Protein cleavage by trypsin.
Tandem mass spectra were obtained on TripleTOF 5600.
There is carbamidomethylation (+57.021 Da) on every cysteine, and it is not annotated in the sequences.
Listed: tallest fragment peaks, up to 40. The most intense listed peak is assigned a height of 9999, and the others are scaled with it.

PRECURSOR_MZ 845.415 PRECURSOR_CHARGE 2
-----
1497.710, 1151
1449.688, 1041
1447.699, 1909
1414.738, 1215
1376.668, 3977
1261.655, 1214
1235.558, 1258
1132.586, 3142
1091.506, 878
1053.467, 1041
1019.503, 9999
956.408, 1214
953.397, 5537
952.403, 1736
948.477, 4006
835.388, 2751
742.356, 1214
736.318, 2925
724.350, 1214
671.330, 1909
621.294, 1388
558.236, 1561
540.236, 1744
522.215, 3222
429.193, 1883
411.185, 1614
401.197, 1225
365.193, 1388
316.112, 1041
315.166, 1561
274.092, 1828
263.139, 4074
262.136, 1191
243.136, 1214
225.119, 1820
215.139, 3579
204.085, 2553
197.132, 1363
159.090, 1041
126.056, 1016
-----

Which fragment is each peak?
262.14,y2
522.22,y4
621.29,y5
736.32,y6
835.39,y7
948.48,y8
1019.50,y9
1132.59,y10
1261.66,y11
1376.67,y12
1447.70,y13
724.35,y13++
243.14,b2
429.19,b4
558.24,b5
671.33,b6
742.36,b7
225.12,b2-H2O
411.19,b4-H2O
540.24,b5-H2O
215.14,a2
316.11,internal ADE

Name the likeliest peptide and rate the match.
  ELADEIALVDVMEDK (confidence 99%)

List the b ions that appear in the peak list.
b2, b4, b5, b6 and b7.

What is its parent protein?
L-lactate dehydrogenase A chain (LDHA, P00339), residues 43 to 57 (not unique: other genes encoding it, 2).

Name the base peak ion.
m/z 1019.503 is y9: the last 9 residues (ALVDVMEDK), charge 1+.

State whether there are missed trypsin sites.
It has none.